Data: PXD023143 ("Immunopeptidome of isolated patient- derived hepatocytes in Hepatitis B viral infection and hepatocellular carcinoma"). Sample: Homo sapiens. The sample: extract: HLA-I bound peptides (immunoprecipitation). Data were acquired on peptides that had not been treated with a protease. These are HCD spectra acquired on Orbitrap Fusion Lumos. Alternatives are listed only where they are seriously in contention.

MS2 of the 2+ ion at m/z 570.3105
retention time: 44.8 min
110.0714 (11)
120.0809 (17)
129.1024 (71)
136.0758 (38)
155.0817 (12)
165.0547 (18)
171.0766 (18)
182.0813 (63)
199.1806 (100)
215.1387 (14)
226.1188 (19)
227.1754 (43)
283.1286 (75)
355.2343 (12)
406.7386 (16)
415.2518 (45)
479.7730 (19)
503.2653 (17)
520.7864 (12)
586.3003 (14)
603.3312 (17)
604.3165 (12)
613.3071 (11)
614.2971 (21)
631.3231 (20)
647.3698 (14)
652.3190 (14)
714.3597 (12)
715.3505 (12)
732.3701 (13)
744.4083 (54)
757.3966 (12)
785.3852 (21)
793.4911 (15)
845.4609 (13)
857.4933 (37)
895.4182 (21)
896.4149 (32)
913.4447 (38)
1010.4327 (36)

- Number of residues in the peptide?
  Peptide length = 9 residues.

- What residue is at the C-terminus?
  It is tyrosine (Y).

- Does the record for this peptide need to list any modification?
  Modified: yes (oxidation on M5).

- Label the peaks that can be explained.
    199.18 a2+
  283.13 y2+
  182.08 y1+
  744.41 b6+
  227.18 b2+
  136.08 immonium Y
  913.44 y7+
  857.49 b7+
  896.41 y7-NH3+
  785.39 y6+
  479.77 b8++
  503.27 int. KM[+15.9949]NI
  793.49 b7-CH4SO+
  215.14 int. IT
  355.23 b3+

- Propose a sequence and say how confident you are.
  ILQKM[+15.9949]NITY - 99%

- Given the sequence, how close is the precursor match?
  The calculated m/z is 570.3101, so the error is +0.7 ppm.

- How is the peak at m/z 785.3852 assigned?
  m/z 785.3852 is assigned as y6+, that is, the last 6 residues (KMNITY), charge 1+.

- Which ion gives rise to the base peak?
  The peak at m/z 199.1806 belongs to a2+, i.e. the first 2 residues (IL), charge 1+, minus CO.